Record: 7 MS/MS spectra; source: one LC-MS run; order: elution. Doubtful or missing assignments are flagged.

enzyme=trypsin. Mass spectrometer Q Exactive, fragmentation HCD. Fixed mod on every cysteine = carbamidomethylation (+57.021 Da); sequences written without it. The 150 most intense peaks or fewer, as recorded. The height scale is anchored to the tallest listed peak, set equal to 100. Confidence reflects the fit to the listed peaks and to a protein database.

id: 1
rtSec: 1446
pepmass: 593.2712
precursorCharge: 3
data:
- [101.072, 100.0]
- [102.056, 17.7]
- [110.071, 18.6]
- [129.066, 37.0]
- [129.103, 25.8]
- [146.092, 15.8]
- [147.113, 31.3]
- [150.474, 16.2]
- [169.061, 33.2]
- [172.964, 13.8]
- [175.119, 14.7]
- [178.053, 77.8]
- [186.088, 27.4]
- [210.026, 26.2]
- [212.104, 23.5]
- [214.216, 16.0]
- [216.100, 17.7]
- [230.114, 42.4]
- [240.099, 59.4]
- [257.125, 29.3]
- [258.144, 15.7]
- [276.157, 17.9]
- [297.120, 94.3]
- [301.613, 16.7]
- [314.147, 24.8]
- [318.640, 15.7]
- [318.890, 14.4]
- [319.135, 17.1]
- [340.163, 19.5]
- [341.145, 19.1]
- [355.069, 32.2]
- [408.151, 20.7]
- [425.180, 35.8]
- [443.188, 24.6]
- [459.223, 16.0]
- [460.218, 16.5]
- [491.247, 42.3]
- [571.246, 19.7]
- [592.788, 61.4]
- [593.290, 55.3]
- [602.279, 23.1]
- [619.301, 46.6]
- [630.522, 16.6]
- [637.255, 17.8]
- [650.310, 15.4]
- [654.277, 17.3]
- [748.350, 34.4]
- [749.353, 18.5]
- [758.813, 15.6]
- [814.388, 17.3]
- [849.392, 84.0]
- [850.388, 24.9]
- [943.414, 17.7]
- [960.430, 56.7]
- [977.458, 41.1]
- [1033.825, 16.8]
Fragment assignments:
- y(1) +K, 147.11
- y(2) +E, 276.16
- y(4) +SQ, 491.25
- y(5) +Q, 619.30
- y(6) +E, 748.35
- y(7) +T, 849.39
- y(8) +Q, 977.46
- b(4), 443.19
- b(5) +Q, 571.25
- y(1)-H2O, 129.10
- y(2)-H2O, 258.14
- y(5)-NH3, 602.28
- y(8)-NH3, 960.43
- b(2)-H2O, 169.06
- b(3)-H2O, 297.12
- b(4)-H2O, 425.18
- b(6)-H2O, 654.28
- a(1), 102.06
- internal-GQ, 186.09
- internal-QT-H2O, 212.10
- internal-QS, 216.10
- internal-QT, 230.11
- internal-QQ, 257.13
- internal-GQQ, 314.15
- internal-TQQT, 459.22
- immonium Q, 101.07
- y(6) isotope, 749.35
- y(7) isotope, 850.39
Rank 1: EGQQQTQQTEQSQEK via the M+1 peak (prob. 99%)
Mods: none; Elemental formula: C69H113N23O32; Monoisotopic mass: 1775.7922 Da

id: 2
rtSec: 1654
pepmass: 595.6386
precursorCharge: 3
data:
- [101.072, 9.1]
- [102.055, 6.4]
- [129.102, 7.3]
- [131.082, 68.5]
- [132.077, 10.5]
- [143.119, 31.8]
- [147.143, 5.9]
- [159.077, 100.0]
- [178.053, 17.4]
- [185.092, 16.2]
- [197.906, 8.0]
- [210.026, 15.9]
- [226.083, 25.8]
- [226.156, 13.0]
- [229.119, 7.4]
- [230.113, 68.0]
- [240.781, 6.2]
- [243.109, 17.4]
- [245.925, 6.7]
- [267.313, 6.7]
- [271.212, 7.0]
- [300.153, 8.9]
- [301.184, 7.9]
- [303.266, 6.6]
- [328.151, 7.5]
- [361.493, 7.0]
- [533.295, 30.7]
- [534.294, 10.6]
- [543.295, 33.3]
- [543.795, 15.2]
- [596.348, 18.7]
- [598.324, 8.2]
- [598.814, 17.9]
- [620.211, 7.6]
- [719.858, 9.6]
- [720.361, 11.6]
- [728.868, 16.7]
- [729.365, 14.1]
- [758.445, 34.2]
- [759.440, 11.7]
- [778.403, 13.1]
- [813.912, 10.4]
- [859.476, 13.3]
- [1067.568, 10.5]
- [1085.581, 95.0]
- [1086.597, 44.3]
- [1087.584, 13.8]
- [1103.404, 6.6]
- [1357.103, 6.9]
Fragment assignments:
- y(5), 533.30
- y(7) +PK, 758.45
- y(8) +T, 859.48
- y(10) +PE, 1085.58
- y(10)²⁺, 543.30
- y(13)²⁺ +ENQ, 728.87
- y(14)²⁺ +V, 778.40
- y(15)²⁺ +A, 813.91
- b(2) +SA, 159.08
- b(3) +A, 230.11
- y(1)-H2O, 129.10
- y(10)-H2O, 1067.57
- y(11)-H2O²⁺, 598.32
- y(11)-NH3²⁺, 598.81
- y(13)-H2O²⁺, 719.86
- y(13)-NH3²⁺, 720.36
- a(2), 131.08
- internal-PK, 226.16
- internal-VE, 229.12
- internal-NQ, 243.11
- internal-AVE, 300.15
- internal-PET, 328.15
- immonium Q, 101.07
- immonium E, 102.06
- y(5) isotope, 534.29
- y(10)²⁺ isotope, 543.80
- y(13)²⁺ isotope, 729.37
Rank 1: SAAVENQPETPKPTTSK (prob. 90%)
Mods: none; Elemental formula: C75H125N21O29; Monoisotopic mass: 1783.8952 Da; Error: -0.7 ppm

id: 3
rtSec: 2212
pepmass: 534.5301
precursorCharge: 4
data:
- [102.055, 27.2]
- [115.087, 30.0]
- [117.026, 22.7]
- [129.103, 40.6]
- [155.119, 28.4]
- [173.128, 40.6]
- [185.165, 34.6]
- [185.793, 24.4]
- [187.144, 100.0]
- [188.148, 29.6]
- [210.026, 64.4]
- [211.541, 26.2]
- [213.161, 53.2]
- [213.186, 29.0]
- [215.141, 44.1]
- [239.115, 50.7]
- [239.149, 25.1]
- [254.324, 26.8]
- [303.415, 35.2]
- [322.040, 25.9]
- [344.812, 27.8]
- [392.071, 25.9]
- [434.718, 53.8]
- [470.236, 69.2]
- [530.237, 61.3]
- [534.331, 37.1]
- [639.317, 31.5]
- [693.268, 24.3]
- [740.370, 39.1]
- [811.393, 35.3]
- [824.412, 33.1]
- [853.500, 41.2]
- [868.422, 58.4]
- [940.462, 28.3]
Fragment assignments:
- y(7), 740.37
- y(9) +GA, 868.42
- y(9)²⁺, 434.72
- y(10)²⁺ +A, 470.24
- b(2) +TH, 239.12
- b(4) +YQ, 530.24
- y(1)-H2O, 129.10
Rank 1: THYQPSRIVLAGAGGVDHQK via the M+1 peak (prob. 60%); THYQ[Deamidated]PSRIVLAGAGGVDHQK (prob. 25%)
The extra dalton could be deamidation or an isotope peak.

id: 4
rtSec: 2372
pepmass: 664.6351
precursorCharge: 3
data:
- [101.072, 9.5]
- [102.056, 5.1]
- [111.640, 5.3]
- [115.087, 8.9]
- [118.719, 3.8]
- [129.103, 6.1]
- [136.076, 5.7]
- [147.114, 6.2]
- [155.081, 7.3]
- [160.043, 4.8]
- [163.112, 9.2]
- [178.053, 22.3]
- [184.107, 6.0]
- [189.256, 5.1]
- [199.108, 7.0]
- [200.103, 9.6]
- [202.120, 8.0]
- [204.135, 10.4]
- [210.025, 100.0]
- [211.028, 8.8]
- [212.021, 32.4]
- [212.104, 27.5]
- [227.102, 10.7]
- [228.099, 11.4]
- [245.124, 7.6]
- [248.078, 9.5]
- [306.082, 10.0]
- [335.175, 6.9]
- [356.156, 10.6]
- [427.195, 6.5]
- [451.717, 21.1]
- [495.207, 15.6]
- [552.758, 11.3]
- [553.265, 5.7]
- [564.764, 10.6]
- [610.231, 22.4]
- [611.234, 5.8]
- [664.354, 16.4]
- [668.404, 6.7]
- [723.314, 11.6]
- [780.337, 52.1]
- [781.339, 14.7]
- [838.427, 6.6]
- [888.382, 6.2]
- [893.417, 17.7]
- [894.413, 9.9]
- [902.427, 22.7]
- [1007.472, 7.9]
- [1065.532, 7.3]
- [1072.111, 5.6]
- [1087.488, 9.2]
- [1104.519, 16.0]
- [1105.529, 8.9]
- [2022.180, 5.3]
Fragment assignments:
- y(1) +K, 147.11
- y(2) +G, 204.14
- y(3) +M, 335.18
- y(4) +C, 495.21
- y(5) +D, 610.23
- y(6) +I, 723.31
- y(7) +G, 780.34
- y(8) +L, 893.42
- y(9) +N, 1007.47
- y(10) +P, 1104.52
- y(10)²⁺, 552.76
- b(8), 888.38
- y(1)-H2O, 129.10
- y(10)-NH3, 1087.49
- immonium Q, 101.07
- immonium E, 102.06
- y(10)²⁺ isotope, 553.27
- y(5) isotope, 611.23
- y(7) isotope, 781.34
- y(8) isotope, 894.41
- y(10) isotope, 1105.53
Rank 1: SRQASEN[Deamidated]NPNLGIDCMGK (prob. 30%); SRQASENN[Deamidated]PNLGIDCMGK (prob. 30%); SRQ[Deamidated]ASENNPNLGIDCMGK (prob. 30%)

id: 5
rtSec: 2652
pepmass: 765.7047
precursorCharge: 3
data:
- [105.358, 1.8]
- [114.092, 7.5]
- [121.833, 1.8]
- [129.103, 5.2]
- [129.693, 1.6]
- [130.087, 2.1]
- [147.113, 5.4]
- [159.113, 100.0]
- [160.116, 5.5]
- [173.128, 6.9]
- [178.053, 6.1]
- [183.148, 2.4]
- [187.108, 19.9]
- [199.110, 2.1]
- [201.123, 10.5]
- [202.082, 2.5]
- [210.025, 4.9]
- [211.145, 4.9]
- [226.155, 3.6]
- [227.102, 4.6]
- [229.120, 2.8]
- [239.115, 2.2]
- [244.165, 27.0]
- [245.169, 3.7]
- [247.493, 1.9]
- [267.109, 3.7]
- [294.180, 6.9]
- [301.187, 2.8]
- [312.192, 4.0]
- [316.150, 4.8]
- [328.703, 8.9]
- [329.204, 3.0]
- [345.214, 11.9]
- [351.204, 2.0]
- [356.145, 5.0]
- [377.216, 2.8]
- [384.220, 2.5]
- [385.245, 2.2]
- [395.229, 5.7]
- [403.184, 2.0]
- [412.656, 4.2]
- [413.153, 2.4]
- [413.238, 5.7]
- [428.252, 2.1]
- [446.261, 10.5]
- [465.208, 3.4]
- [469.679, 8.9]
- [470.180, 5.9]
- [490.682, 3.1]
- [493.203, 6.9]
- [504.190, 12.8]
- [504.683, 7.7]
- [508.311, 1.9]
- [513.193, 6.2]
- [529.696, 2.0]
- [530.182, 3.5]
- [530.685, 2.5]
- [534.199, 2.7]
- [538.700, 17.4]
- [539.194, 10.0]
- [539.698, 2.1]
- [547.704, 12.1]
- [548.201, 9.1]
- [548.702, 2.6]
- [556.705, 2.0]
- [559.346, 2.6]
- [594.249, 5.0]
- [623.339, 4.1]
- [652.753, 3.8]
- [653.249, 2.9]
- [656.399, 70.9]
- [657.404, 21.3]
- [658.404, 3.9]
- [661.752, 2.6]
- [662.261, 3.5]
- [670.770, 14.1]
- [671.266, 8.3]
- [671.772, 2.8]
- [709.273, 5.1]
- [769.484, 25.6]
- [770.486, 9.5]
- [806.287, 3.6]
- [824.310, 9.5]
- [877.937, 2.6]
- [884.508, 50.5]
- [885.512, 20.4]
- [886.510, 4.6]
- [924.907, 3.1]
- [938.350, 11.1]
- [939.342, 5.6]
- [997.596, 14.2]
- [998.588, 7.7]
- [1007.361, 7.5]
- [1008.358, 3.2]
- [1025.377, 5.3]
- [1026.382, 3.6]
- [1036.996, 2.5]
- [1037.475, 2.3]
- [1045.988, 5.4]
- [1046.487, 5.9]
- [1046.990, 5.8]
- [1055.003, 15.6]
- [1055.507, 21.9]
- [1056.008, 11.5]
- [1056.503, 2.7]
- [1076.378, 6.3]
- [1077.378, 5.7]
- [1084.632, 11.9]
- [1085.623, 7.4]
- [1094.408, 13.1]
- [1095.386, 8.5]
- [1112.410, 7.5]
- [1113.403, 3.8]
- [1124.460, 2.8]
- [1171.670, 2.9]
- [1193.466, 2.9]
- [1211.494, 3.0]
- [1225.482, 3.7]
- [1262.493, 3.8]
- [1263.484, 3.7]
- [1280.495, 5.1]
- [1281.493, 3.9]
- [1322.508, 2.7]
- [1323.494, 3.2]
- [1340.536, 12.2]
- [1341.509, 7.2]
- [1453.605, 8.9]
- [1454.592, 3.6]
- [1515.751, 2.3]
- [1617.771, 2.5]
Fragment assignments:
- y(1) +K, 147.11
- y(2) +P, 244.17
- y(3) +T, 345.21
- y(4) +T, 446.26
- y(5) +L, 559.35
- y(6) +P, 656.40
- y(6)²⁺, 328.70
- y(7) +L, 769.48
- y(7)²⁺, 385.25
- y(8) +D, 884.51
- y(9) +I, 997.60
- y(10) +S, 1084.63
- y(11) +S, 1171.67
- y(14) +DDN, 1515.75
- y(19)²⁺, 1055.00
- b(2) +SV, 187.11
- b(10), 1124.46
- b(11) +S, 1211.49
- y(1)-H2O, 129.10
- y(1)-NH3, 130.09
- y(2)-H2O, 226.16
- y(4)-H2O, 428.25
- b(11)-H2O, 1193.47
- b(12)-H2O, 1280.50
- a(2), 159.11
- internal-SI-CO, 173.13
- internal-LP-CO, 183.15
- internal-TP, 199.11
- internal-SI, 201.12
- internal-NS, 202.08
- internal-LP, 211.15
- internal-PE, 227.10
- internal-ID, 229.12
- internal-HT, 239.12
- internal-EH, 267.11
- internal-PLT-H2O, 294.18
- internal-PLT, 312.19
- internal-SID, 316.15
- internal-PEE, 356.15
- internal-SSID, 403.18
- internal-PLTT, 413.24
- internal-PEEH, 493.20
- internal-PEEHT, 594.25
- a(2) isotope, 160.12
- y(2) isotope, 245.17
- y(6)²⁺ isotope, 329.20
- y(6) isotope, 657.40
- y(6) 2nd isotope, 658.40
- y(7) isotope, 770.49
- y(8) isotope, 885.51
- y(8) 2nd isotope, 886.51
- y(19)²⁺ isotope, 1055.51
- y(19)²⁺ 2nd isotope, 1056.01
- y(19)²⁺ 3rd isotope, 1056.50
- b(12)-H2O isotope, 1281.49
Rank 1: SVPEEHTDDNSSIDLPLTTPK (prob. 99%)
Mods: none; Elemental formula: C97H155N25O39; Monoisotopic mass: 2294.0914 Da; Error: +0.4 ppm

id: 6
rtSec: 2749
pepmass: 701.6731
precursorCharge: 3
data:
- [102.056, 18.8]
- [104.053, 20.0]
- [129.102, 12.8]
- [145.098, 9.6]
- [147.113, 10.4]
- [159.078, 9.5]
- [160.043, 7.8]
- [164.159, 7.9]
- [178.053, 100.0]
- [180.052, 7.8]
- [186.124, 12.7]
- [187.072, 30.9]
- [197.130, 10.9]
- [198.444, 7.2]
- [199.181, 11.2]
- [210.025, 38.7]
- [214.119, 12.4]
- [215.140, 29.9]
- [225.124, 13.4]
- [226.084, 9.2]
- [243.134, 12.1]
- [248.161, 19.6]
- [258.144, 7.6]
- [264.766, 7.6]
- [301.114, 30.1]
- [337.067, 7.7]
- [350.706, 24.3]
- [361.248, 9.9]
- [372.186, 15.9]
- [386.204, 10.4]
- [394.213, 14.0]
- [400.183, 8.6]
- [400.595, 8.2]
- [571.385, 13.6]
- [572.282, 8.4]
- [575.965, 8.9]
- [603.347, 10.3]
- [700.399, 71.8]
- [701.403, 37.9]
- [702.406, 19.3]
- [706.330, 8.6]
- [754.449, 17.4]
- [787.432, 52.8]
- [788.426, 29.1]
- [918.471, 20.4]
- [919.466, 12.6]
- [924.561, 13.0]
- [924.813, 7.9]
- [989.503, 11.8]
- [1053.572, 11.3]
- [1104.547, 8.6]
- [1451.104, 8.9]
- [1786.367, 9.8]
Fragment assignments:
- y(1) +K, 147.11
- y(5), 603.35
- y(6)²⁺ +P, 350.71
- y(7) +S, 787.43
- y(8) +M, 918.47
- y(9) +A, 989.50
- b(2) +GE, 187.07
- b(3) +N, 301.11
- b(4) +V, 400.18
- y(1)-H2O, 129.10
- y(2)-NH3, 258.14
- y(3)-NH3, 386.20
- a(2), 159.08
- a(4), 372.19
- immonium E, 102.06
- immonium M, 104.05
- y(8) isotope, 919.47
Rank 1: GENVATAEVENAMSPSLQQK (prob. 90%)
Mods: none; Elemental formula: C86H143N25O34S; Monoisotopic mass: 2101.9950 Da; Error: +1.2 ppm

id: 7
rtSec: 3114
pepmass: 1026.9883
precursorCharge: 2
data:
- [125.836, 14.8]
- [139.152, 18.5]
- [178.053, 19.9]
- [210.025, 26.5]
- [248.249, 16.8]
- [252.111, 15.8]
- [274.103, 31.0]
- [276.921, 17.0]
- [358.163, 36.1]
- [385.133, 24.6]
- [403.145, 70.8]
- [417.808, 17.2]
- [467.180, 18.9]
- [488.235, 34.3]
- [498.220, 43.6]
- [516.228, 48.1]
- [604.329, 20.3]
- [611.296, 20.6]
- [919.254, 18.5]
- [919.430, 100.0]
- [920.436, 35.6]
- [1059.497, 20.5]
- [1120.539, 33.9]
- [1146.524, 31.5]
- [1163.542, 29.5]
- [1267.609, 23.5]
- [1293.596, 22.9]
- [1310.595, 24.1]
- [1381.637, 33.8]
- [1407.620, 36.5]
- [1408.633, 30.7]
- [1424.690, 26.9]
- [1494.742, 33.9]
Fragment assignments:
- y(10), 1163.54
- b(3) +SAD, 274.10
- b(4) +E, 403.15
- b(5) +L, 516.23
- y(9)-NH3, 1059.50
- y(10)-NH3, 1146.52
- y(11)-NH3, 1293.60
- b(4)-H2O, 385.13
- b(5)-H2O, 498.22
- b(6)-H2O, 611.30
- a(5), 488.24
- internal-DEL, 358.16
Rank 1: SADELLNFSRGEESQ[Deamidated]LEK (prob. 60%); SADELLN[Deamidated]FSRGEESQLEK (prob. 15%)